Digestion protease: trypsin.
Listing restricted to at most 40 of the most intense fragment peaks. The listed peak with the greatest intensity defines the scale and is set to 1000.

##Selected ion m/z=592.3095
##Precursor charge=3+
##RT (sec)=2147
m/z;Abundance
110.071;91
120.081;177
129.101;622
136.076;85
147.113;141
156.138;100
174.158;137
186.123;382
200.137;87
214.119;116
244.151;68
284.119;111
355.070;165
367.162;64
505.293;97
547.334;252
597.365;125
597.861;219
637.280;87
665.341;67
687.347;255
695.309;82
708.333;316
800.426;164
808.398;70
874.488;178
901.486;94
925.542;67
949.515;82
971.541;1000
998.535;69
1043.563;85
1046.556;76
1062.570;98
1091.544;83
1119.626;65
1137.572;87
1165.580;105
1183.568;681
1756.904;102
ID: QVNNAEGILKPYWDK, probability 90%
Mods: none
Formula: C81H123N21O24
Explained intensity: 22%
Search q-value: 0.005
Measured neutral mass: 1773.907 Da
Order not shown by the fragments: Q1-E6, G7-I8, L9-K10, P11-D14
Assigned peaks: y1 (147.113) | y5 (708.333) | y7 (949.515) | y9 (1119.626) | y1-H2O (129.101) | b7-H2O (695.309) | b8-H2O (808.398) | a2 (200.137) | imm(Y) (136.076)